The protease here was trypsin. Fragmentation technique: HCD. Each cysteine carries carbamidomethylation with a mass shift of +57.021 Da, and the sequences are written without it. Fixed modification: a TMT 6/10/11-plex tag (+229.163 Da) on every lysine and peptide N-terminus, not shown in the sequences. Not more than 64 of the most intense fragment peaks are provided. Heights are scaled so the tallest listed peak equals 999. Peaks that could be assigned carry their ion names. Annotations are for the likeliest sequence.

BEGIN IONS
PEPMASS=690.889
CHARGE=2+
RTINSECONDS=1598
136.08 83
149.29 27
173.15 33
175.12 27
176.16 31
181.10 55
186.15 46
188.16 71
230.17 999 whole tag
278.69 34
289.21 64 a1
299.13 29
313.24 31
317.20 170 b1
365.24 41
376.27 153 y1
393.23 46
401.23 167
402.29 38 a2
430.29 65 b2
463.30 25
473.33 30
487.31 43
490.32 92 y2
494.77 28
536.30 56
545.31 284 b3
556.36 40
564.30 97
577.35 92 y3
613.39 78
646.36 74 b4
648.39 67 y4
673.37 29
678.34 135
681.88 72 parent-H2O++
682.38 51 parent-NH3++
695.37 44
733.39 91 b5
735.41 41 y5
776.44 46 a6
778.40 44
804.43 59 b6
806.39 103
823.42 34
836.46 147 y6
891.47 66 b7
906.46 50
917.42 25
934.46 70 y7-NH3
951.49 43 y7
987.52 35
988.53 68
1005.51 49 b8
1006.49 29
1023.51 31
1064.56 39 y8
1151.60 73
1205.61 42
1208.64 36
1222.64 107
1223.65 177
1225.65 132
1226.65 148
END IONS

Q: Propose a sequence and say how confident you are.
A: SLDTSASNK, 99%

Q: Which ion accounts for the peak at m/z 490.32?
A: Ion: y2. m/z: 490.32. Corresponds to the last 2 residues (NK), charge 1+.

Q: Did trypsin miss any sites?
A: Zero.

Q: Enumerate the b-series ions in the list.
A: b1, b2, b3, b4, b5, b6, b7 and b8.